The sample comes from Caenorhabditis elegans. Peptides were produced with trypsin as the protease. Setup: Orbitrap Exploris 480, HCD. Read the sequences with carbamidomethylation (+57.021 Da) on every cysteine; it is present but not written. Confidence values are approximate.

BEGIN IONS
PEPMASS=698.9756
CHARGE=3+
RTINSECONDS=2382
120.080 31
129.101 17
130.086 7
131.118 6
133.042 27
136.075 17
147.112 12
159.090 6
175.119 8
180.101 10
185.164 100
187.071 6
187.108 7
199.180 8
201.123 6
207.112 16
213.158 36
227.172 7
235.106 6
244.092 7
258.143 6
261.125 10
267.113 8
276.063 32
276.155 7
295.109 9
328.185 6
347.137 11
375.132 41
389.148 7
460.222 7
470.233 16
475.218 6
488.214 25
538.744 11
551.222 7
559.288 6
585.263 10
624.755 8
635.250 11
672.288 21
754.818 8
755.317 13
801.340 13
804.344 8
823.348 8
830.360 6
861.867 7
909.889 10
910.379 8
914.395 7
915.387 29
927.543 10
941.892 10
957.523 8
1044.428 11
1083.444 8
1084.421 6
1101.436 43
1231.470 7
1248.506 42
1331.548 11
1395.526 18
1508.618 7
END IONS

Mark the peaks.
147.11 y1 +K, 276.16 y2 +E, 207.11 y3^2 +H, 470.23 y4 +G, 585.26 y5 +D, 672.29 y6 +S, 801.34 y7 +E, 915.39 y8 +N, 1044.43 y9 +E, 1101.44 y10 +G, 551.22 y10^2, 1248.51 y11 +F, 624.76 y11^2, 1395.53 y12 +M[+15.9949], 1508.62 y13 +I, 754.82 y13^2, 804.34 y14^2 +V, 861.87 y15^2 +D, 941.89 y16^2 +C, 213.16 b2 +VL, 488.21 b4 +CD, 910.38 b16^2, 129.10 y1-H2O, 130.09 y1-NH3, 258.14 y2-H2O, 1083.44 y10-H2O, 1084.42 y10-NH3, 1231.47 y11-NH3, 1331.55 y12-CH4SO, 185.16 a2, 460.22 a4, 187.07 internal GE, 244.09 internal EN, 261.13 internal IM[+15.9949], 267.11 internal M[+15.9949]F-CO, 276.06 internal CD, 295.11 internal M[+15.9949]F, 328.19 internal DVI, 375.13 internal CDV, 389.15 internal LCD, 475.22 internal DVIM[+15.9949], 120.08 imm. F, 133.04 imm. C(cam), 755.32 y13^2 isotope

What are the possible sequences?
#1 VLCDVIM[+15.9949]FGENESDGHEK: high

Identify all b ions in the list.
b2, b4 and b16.